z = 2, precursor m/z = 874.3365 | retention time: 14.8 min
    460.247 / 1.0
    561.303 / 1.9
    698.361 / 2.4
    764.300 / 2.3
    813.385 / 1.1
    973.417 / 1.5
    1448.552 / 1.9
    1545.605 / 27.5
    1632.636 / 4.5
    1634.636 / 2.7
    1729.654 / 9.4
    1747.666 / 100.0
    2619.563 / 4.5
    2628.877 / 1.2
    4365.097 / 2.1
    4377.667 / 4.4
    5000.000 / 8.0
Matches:
1. DSPGC(cam)EEC(cam)DHTDAVR, 0.99
Mass error: +0.6 ppm; Matched intensity: 82%; Observed mass: 1746.658 Da
Annotated peaks:
y4: 460.25
y5: 561.30
y6: 698.36
y13-18(2+): 764.30
y7: 813.39
y8: 973.42
y12: 1448.55
y13: 1545.61
y14: 1632.64
prec: 1747.67

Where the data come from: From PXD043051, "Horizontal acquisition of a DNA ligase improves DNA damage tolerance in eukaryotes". The material is from Adineta vaga. Sample details: material: whole animal soluble protein extract. Digestion of the proteins employed trypsin. Measured on timsTOF Pro.